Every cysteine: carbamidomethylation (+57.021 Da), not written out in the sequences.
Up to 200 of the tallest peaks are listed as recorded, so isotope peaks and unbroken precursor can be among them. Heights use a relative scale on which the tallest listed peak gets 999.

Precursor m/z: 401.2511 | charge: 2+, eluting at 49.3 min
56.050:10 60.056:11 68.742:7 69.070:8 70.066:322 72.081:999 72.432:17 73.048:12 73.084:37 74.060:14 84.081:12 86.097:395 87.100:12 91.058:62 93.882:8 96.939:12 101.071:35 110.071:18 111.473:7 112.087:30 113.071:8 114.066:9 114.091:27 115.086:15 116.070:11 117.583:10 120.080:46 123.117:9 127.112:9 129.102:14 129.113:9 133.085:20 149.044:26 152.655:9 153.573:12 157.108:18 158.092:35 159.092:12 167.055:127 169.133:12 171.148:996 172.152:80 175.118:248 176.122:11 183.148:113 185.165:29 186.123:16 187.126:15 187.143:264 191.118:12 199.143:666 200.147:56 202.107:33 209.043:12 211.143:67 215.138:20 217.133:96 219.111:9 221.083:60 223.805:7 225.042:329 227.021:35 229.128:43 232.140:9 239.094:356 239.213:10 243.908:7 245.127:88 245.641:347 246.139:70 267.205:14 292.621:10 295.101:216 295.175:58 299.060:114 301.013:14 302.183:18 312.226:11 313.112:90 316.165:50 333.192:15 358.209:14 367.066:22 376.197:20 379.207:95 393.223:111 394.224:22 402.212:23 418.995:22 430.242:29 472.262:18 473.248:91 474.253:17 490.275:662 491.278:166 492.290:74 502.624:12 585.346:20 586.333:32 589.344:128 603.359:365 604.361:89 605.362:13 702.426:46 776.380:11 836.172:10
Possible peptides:
#1 VVLPFAR: 99%
PTMs: none
Elemental formula: C39H64N10O8
Calculated monoisotopic mass: 800.4909 Da
Precursor error: -4.0 ppm
Cleavages seen: 5 of 6
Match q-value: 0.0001
Species: Nitrospira moscoviensis
Measured neutral mass: 800.488 Da
Residues whose order the peaks leave open: F5-A6
Peak annotations: 70.066 is immonium P | 72.081 is immonium V | 73.084 is immonium V+i | 86.097 is immonium L/I | 87.100 is immonium L/I+i | 112.087 is immonium R-NH3 | 120.080 is immonium F | 129.113 is immonium R | 157.108 is y1-H2O | 158.092 is y1-NH3 | 171.148 is a2 | 172.152 is a2+i | 175.118 is y1 | 176.122 is y1+i | 183.148 is int. LP-CO | 191.118 is int. FA-CO | 199.143 is b2 | 200.147 is b2+i | 211.143 is int. LP | 217.133 is int. PF-CO | 219.111 is int. FA | 229.128 is y2-NH3 | 245.127 is int. PF | 245.641 is y4(2+) | 302.183 is y5(2+) | 312.226 is b3 | 316.165 is int. PFA | 358.209 is int. LPF | 376.197 is y3-NH3 | 393.223 is y3 | 394.224 is y3+i | 472.262 is y4-H2O | 473.248 is y4-NH3 | 474.253 is y4-NH3+i | 490.275 is y4 | 491.278 is y4+i | 586.333 is y5-NH3 | 603.359 is y5 | 604.361 is y5+i | 605.362 is y5+2i | 702.426 is y6

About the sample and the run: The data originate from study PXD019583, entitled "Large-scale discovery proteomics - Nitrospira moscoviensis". The sample was obtained from Nitrospira moscoviensis. Experimental condition: run type: fraction series; strain: M-1; genome: NZ_CP011801.1; material: cells; medium: NOB mineral salts medium with nitrite; setting: membrane bioreactor, steady state; extract: soluble protein fraction, high pH reversed-phase fractionated; fraction: high pH fraction 7. The protein sample was treated with trypsin for digestion. Instrument used: Q Exactive.